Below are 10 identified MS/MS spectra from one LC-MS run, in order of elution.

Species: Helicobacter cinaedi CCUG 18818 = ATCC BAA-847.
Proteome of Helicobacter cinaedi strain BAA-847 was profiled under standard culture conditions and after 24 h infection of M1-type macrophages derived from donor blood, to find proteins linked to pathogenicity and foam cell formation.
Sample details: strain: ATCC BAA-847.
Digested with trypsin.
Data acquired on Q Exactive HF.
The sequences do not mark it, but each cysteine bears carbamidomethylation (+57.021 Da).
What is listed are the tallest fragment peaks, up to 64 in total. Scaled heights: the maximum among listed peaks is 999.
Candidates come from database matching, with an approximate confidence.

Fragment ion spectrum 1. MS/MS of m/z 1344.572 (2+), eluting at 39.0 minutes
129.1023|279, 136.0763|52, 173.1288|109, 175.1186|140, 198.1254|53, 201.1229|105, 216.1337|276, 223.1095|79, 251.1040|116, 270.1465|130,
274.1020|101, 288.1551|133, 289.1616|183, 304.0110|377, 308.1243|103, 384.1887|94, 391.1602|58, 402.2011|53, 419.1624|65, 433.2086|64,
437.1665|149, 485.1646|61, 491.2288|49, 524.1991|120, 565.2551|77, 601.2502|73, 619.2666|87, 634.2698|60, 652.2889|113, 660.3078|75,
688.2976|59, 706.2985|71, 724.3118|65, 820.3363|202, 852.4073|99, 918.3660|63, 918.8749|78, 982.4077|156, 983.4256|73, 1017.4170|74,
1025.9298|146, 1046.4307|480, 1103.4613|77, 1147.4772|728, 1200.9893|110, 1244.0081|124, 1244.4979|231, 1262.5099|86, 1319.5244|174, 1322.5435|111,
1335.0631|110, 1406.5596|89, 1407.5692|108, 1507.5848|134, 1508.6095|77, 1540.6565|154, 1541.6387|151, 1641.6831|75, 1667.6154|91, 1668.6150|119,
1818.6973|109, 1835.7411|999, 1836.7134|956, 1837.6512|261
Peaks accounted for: 136.0763 (immonium Y); 173.1288 (a2); 175.1186 (y1); 198.1254 (int(SK-H2O)); 201.1229 (b2); 216.1337 (int(SK)); 223.1095 (int(SY-CO)); 251.1040 (int(SY)); 270.1465 (b3-H2O); 274.1020 (int(GES)); 288.1551 (b3); 289.1616 (y2); 308.1243 (int(SYG)); 433.2086 (b4-H2O); 437.1665 (int(SYGE)); 619.2666 (b6-H2O); 660.3078 (y5); 706.2985 (b7-H2O); 724.3118 (b7); 820.3363 (y6); 852.4073 (b8); 918.3660 (y16^2); 918.8749 (y16^2 isotope); 982.4077 (y17^2); 1017.4170 (y18-NH3^2); 1025.9298 (y18^2); 1046.4307 (y8); 1147.4772 (y9); 1244.0081 (y22^2); 1244.4979 (y10-H2O); 1262.5099 (y10); 1319.5244 (y11); 1335.0631 (precursor-H2O^2); 1406.5596 (y12); 1407.5692 (y12 isotope); 1540.6565 (b15); 1818.6973 (y16-NH3)
Putative IDs:
  TVSYGESKPACTSGDTPECNQENR with an M+1 precursor (confidence 0.99)
Mods: only the fixed ones | Formula: C106H167N33O45S2 | Measured neutral mass: 2687.129 Da (M+1 peak)

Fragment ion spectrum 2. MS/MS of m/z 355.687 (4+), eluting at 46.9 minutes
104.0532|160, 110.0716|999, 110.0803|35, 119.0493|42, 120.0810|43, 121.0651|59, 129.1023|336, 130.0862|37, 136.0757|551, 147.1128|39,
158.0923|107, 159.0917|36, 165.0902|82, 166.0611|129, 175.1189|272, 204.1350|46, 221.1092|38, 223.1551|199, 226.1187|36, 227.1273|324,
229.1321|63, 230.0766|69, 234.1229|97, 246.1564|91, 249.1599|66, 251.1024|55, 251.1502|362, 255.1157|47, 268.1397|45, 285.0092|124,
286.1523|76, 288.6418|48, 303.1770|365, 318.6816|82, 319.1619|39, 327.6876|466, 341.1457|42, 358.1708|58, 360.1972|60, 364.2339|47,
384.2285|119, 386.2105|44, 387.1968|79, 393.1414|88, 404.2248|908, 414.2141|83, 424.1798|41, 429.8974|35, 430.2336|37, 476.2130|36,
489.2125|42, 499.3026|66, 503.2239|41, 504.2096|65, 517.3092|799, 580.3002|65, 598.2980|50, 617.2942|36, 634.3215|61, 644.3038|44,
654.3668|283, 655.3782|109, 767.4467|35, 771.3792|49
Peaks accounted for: 104.0532 (immonium M); 110.0716 (immonium H); 136.0757 (immonium Y); 158.0923 (y1-NH3); 175.1189 (y1); 223.1551 (int(IH-CO)); 229.1321 (y2-NH3); 230.0766 (int(ND)); 246.1564 (y2); 251.1502 (int(IH)); 286.1523 (y3-NH3); 303.1770 (y3); 318.6816 (y6-H2O^2); 327.6876 (y6^2); 358.1708 (int(KND)); 364.2339 (int(IHI)); 384.2285 (y7^2); 386.2105 (y4-H2O); 387.1968 (y10^3); 393.1414 (int(NDY)); 404.2248 (y4); 414.2141 (int(YIH)); 429.8974 (y11^3); 430.2336 (y11^3 isotope); 489.2125 (b4); 499.3026 (y5-H2O); 517.3092 (y5); 580.3002 (y10^2); 654.3668 (y6); 767.4467 (y7)
Putative IDs:
  MKNDYIHITGAR with an M+1 precursor (confidence 0.99)
Mods: none | Formula: C61H99N19O18S | Measured neutral mass: 1418.719 Da (M+1 peak)

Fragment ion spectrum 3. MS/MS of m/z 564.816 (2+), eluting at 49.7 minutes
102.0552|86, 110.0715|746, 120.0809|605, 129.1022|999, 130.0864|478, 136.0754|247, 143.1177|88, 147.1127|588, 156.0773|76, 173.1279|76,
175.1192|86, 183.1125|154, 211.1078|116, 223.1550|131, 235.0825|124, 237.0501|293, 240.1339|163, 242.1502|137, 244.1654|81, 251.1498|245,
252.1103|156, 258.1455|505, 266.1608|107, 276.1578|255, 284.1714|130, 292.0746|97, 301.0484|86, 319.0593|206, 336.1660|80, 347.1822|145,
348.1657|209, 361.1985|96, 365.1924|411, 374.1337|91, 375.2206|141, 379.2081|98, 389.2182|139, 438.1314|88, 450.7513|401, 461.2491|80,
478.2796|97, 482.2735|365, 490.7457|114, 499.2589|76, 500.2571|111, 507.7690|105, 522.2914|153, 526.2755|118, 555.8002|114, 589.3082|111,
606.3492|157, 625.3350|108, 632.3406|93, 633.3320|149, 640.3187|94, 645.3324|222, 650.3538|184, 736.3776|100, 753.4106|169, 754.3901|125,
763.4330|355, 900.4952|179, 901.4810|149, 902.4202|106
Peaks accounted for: 102.0552 (immonium E); 110.0715 (immonium H); 120.0809 (immonium F); 129.1022 (y1-H2O); 130.0864 (y1-NH3); 147.1127 (y1); 211.1078 (b2-NH3); 223.1550 (int(HL-CO)); 242.1502 (int(LQ)); 251.1498 (int(HL)); 252.1103 (int(NH)); 258.1455 (y2-H2O); 276.1578 (y2); 347.1822 (b3-H2O); 348.1657 (b3-NH3); 365.1924 (b3); 375.2206 (y3); 379.2081 (int(HLQ)); 389.2182 (int(LQF)); 450.7513 (y7^2); 461.2491 (b4-NH3); 478.2796 (b4); 499.2589 (y8-NH3^2); 507.7690 (y8^2); 522.2914 (y4); 526.2755 (int(HLQF)); 555.8002 (precursor-NH3^2); 589.3082 (b5-NH3); 632.3406 (y5-H2O); 633.3320 (y5-NH3); 650.3538 (y5); 736.3776 (b6-NH3); 753.4106 (b6); 763.4330 (y6); 900.4952 (y7)
Putative IDs:
  LNHLQFVEK with an M+1 precursor (confidence 0.99)
Mods: none | Formula: C52H82N14O14 | Measured neutral mass: 1127.617 Da (M+1 peak)

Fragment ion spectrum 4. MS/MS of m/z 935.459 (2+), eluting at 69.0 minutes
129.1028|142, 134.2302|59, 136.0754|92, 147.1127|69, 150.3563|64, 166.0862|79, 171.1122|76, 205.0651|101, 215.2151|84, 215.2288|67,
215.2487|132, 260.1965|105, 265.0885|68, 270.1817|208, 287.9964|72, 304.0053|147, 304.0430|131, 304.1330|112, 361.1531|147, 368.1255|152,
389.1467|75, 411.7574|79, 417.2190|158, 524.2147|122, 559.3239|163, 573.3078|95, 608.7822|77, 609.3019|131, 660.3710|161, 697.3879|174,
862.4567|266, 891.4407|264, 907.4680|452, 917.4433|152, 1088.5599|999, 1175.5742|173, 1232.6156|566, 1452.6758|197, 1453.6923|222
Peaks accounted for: 129.1028 (y1-H2O); 136.0754 (immonium Y); 147.1127 (y1); 171.1122 (b2); 205.0651 (int(M(ox)G)); 260.1965 (y2); 270.1817 (b3); 304.1330 (int(GVM(ox))); 361.1531 (int(GVM(ox)G)); 368.1255 (int(M(ox)GY)); 417.2190 (b4); 559.3239 (y6); 573.3078 (b6-CH4SO); 660.3710 (y7); 862.4567 (y9); 1088.5599 (y11); 1175.5742 (y12); 1232.6156 (y13); 1452.6758 (y15)
Putative IDs:
  IGVM(ox)GYGSPETTTGGNALK with an M+1 precursor (confidence 0.99)
Mods: oxidation on M4 | Formula: C79H129N21O29S | Measured neutral mass: 1868.903 Da (M+1 peak)

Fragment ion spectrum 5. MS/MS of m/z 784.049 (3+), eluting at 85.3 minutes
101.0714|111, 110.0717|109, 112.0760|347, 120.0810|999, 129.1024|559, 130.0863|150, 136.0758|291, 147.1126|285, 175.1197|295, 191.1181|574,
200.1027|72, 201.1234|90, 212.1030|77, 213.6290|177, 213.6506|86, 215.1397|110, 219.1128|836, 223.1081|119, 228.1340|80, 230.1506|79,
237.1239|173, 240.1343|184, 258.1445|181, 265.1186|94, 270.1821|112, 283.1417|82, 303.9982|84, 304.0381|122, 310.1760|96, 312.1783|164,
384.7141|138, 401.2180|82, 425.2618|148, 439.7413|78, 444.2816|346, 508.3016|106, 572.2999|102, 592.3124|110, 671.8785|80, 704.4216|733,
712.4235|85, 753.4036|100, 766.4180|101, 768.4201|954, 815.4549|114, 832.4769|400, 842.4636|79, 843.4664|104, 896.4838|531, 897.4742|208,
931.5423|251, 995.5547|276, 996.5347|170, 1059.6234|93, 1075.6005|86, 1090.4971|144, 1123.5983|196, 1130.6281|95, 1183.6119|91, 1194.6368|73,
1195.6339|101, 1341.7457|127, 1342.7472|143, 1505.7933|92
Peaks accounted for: 101.0714 (immonium Q); 110.0717 (immonium H); 120.0810 (immonium F); 136.0758 (immonium Y); 175.1197 (y1); 191.1181 (a2); 200.1027 (int(AQ)); 201.1234 (int(LS)); 219.1128 (b2); 228.1340 (int(QV)); 237.1239 (int(YT-CO)); 265.1186 (int(YT)); 312.1783 (y2); 384.7141 (y6^2); 401.2180 (b4-H2O); 425.2618 (y3); 508.3016 (y4-CH4SO); 572.2999 (y4); 704.4216 (y6-CH4SO); 768.4201 (y6); 832.4769 (y7-CH4SO); 896.4838 (y7); 995.5547 (y8); 1123.5983 (y9); 1194.6368 (y10); 1195.6339 (y10 isotope)
Putative IDs:
  FALSYTDENNAQVQPVM(ox)IHR with an M+1 precursor (confidence 0.98)
Mods: oxidation on M17 | Formula: C102H157N29O33S | Measured neutral mass: 2349.125 Da (M+1 peak)

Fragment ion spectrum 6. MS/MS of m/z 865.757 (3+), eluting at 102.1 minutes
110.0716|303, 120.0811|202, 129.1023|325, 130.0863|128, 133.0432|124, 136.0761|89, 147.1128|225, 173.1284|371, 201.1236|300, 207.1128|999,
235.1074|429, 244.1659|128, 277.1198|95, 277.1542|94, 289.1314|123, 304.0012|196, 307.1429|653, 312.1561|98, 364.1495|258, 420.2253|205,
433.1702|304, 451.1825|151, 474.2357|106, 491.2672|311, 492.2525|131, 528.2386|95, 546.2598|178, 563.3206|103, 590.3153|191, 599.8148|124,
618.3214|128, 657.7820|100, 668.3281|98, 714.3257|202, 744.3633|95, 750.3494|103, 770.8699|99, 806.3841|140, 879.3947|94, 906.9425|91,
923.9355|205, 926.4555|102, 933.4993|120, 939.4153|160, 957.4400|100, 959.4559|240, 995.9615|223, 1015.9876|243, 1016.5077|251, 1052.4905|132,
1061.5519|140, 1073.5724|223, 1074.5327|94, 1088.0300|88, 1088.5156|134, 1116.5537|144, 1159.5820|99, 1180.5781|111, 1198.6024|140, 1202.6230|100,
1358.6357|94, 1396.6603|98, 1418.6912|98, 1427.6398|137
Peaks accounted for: 110.0716 (immonium H); 120.0811 (immonium F); 129.1023 (y1-H2O); 130.0863 (y1-NH3); 133.0432 (immonium C(cam)); 147.1128 (y1); 173.1284 (int(SI-CO)); 201.1236 (int(SI)); 207.1128 (a2); 235.1074 (b2); 277.1198 (int(FE)); 289.1314 (y2-H2O); 307.1429 (y2); 364.1495 (b3); 420.2253 (y3); 433.1702 (b4-H2O); 451.1825 (b4); 474.2357 (y4-NH3); 491.2672 (y4); 546.2598 (b5-H2O); 599.8148 (y10^2); 923.9355 (y15^2); 933.4993 (y8); 939.4153 (b16^2); 959.4559 (y16^2); 995.9615 (b17^2); 1015.9876 (y17^2); 1052.4905 (b18^2); 1061.5519 (y9); 1088.0300 (b19^2); 1180.5781 (y20^2)
Putative IDs:
  SFESILAHMNEHHQSELIALCK with an M+1 precursor (confidence 0.99)
Mods: only the fixed ones | Formula: C112H176N32O35S2 | Measured neutral mass: 2594.249 Da (M+1 peak)

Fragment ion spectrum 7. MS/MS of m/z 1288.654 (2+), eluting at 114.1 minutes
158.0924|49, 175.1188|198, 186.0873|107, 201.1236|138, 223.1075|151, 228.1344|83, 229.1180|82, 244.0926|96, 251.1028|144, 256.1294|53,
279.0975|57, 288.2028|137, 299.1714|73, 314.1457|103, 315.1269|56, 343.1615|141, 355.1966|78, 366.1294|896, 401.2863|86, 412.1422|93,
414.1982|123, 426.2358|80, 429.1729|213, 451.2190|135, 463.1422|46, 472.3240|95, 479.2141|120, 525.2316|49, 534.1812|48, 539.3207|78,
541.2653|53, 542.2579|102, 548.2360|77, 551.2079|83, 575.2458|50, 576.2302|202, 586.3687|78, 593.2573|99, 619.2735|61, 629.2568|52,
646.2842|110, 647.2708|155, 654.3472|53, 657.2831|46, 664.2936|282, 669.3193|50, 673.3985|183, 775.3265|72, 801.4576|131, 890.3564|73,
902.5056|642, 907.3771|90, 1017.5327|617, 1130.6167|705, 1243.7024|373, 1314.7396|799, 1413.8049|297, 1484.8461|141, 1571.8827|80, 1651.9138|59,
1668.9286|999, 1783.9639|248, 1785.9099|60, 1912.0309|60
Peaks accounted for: 158.0924 (y1-NH3); 175.1188 (y1); 186.0873 (int(NA)); 201.1236 (int(DI-CO)); 223.1075 (a2); 228.1344 (int(IN)); 229.1180 (int(DI)); 244.0926 (int(QD)); 251.1028 (b2); 256.1294 (int(PSA)); 279.0975 (int(YD)); 288.2028 (y2); 299.1714 (int(INA)); 314.1457 (int(NAQ)); 343.1615 (int(DIN)); 355.1966 (int(PSAV)); 366.1294 (b3); 401.2863 (y3); 414.1982 (int(DINA)); 426.2358 (int(PSAVA)); 429.1729 (int(NAQD)); 451.2190 (a4); 472.3240 (y4); 479.2141 (b4); 539.3207 (int(PSAVAI)); 575.2458 (b5-H2O); 576.2302 (b5-NH3); 586.3687 (y5); 593.2573 (b5); 646.2842 (b6-H2O); 647.2708 (b6-NH3); 664.2936 (b6); 673.3985 (y6); 775.3265 (b7-NH3); 801.4576 (y7); 890.3564 (b8-NH3); 902.5056 (y8); 907.3771 (b8); 1017.5327 (y9); 1130.6167 (y10); 1243.7024 (y11); 1314.7396 (y12); 1413.8049 (y13); 1484.8461 (y14); 1571.8827 (y15); 1651.9138 (y16-NH3); 1668.9286 (y16); 1783.9639 (y17)
Putative IDs:
  SYDINAQDPSAVAIIDTQSNAIIR with an M+1 precursor (confidence 0.99)
Mods: none | Formula: C110H179N31O40 | Measured neutral mass: 2575.293 Da (M+1 peak)

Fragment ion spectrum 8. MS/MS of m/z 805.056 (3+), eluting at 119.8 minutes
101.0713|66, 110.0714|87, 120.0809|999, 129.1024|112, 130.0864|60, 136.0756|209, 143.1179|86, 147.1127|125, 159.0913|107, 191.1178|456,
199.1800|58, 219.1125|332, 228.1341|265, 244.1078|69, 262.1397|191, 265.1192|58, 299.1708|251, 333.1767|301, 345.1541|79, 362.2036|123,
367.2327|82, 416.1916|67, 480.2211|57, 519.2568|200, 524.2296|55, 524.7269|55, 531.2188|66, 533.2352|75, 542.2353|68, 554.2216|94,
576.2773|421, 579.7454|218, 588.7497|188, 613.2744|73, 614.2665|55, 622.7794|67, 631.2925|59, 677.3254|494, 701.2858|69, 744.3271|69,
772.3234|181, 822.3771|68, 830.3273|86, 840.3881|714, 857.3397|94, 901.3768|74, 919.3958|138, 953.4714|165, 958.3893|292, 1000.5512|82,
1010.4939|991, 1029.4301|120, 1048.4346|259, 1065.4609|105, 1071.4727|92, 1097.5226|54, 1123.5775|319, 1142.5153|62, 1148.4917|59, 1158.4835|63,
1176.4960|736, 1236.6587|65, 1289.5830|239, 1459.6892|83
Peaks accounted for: 101.0713 (immonium Q); 110.0714 (immonium H); 120.0809 (immonium F); 129.1024 (y1-H2O); 130.0864 (y1-NH3); 136.0756 (immonium Y); 147.1127 (y1); 159.0913 (immonium W); 191.1178 (a2); 219.1125 (b2); 244.1078 (int(GW)); 262.1397 (y2); 265.1192 (int(YT)); 333.1767 (y3); 345.1541 (int(TGW)); 416.1916 (int(TGWA)); 519.2568 (y4); 524.7269 (b9^2); 542.2353 (int(HFEQ)); 576.2773 (y5); 579.7454 (b10-H2O^2); 588.7497 (b10^2); 677.3254 (y6); 744.3271 (a7); 772.3234 (b7); 822.3771 (y7-H2O); 840.3881 (y7); 901.3768 (b8-H2O); 919.3958 (b8); 953.4714 (y8); 1010.4939 (y9); 1048.4346 (b9); 1097.5226 (y19^2); 1123.5775 (y10); 1158.4835 (b10-H2O); 1176.4960 (b10); 1236.6587 (y11); 1289.5830 (b11); 1459.6892 (b13)
Putative IDs:
  FATDEAHFEQILGIYTGWADK with an M+1 precursor (confidence 0.98)
Mods: none | Formula: C112H158N26O34 | Measured neutral mass: 2412.146 Da (M+1 peak)

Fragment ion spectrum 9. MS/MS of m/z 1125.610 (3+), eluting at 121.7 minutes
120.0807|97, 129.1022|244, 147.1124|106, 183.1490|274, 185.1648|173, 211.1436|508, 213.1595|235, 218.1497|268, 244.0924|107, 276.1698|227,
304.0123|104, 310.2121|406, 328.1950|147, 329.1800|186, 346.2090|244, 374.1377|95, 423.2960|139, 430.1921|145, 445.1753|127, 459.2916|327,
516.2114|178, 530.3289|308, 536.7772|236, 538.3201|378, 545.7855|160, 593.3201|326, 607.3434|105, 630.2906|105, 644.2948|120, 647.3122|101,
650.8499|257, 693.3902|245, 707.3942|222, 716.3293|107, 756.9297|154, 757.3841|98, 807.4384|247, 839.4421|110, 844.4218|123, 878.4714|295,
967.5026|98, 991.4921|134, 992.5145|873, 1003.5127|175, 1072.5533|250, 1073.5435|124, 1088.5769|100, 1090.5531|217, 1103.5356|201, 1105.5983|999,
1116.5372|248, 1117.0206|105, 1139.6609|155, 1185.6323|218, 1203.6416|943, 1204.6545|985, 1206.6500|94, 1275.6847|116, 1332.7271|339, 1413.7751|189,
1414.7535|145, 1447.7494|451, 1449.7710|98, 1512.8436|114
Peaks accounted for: 120.0807 (immonium F); 129.1022 (y1-H2O); 147.1124 (y1); 183.1490 (int(LP-CO)); 185.1648 (a2); 211.1436 (int(LP)); 213.1595 (b2); 218.1497 (y2); 244.0924 (int(DGA)); 276.1698 (int(FK)); 310.2121 (int(PLV)); 328.1950 (y3-H2O); 329.1800 (y3-NH3); 346.2090 (y3); 374.1377 (int(PM(ox)E)); 423.2960 (int(LPLV)); 445.1753 (int(PM(ox)EA)); 459.2916 (y4); 516.2114 (int(PM(ox)EAA)); 530.3289 (y5); 536.7772 (b10-H2O^2); 538.3201 (int(PLVLD)); 545.7855 (b10^2); 593.3201 (b11-H2O^2); 650.8499 (b12^2); 693.3902 (y6); 707.3942 (b13^2); 756.9297 (b14^2); 807.4384 (y7); 844.4218 (b7-NH3); 878.4714 (y8); 992.5145 (y9); 1072.5533 (b10-H2O); 1073.5435 (b10-NH3); 1088.5769 (y10-NH3); 1090.5531 (b10); 1105.5983 (y10); 1185.6323 (b11-H2O); 1203.6416 (b11); 1204.6545 (y11); 1332.7271 (y13); 1413.7751 (b13); 1447.7494 (y14); 1512.8436 (b14)
Putative IDs:
  IVFKPM(ox)EAASLPLVLDSVDGAVINANYALQAK with an M+1 precursor (confidence 0.99)
Mods: oxidation on M6 | Formula: C153H249N37O46S | Measured neutral mass: 3373.808 Da (M+1 peak)

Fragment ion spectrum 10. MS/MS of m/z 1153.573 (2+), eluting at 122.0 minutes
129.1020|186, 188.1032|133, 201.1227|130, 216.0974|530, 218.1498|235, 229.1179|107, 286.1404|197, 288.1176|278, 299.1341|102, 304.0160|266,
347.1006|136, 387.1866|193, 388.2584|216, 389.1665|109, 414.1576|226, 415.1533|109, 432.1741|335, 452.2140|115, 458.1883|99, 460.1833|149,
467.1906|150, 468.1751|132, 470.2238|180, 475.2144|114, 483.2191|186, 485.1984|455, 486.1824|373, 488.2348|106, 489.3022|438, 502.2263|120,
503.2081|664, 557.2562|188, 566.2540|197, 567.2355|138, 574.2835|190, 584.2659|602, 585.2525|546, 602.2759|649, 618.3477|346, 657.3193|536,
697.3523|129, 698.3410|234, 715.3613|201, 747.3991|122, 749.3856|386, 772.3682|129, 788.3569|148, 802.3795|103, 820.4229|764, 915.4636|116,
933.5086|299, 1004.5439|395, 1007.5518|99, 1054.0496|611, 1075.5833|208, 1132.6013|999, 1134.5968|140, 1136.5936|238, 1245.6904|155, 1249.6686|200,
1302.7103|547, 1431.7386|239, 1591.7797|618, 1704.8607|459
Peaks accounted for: 129.1020 (y1-H2O); 188.1032 (a2); 201.1227 (y2-NH3); 216.0974 (b2); 218.1498 (y2); 286.1404 (int(N(deam)AV)); 288.1176 (int(TN(deam)A)); 299.1341 (b3-H2O); 347.1006 (int(CEG)); 387.1866 (int(TN(deam)AV)); 388.2584 (y4); 389.1665 (int(TTN(deam)A)); 414.1576 (b4-H2O); 432.1741 (b4); 460.1833 (int(ICEG)); 475.2144 (a5); 485.1984 (b5-H2O); 486.1824 (b5-NH3); 489.3022 (y5); 503.2081 (b5); 574.2835 (a6); 584.2659 (b6-H2O); 585.2525 (b6-NH3); 602.2759 (b6); 618.3477 (y6); 697.3523 (b7-H2O); 698.3410 (b7-NH3); 715.3613 (b7); 749.3856 (y7); 820.4229 (y8); 933.5086 (y9); 1004.5439 (y10); 1075.5833 (y11); 1132.6013 (y12); 1245.6904 (y13); 1302.7103 (y14); 1431.7386 (y15); 1591.7797 (y16); 1704.8607 (y17)
Putative IDs:
  NTTN(deam)AVICEGIGAAIAMETGIAK (confidence 0.98)
Mods: deamidation on N4 | Formula: C96H164N26O35S2 | Measured neutral mass: 2305.131 Da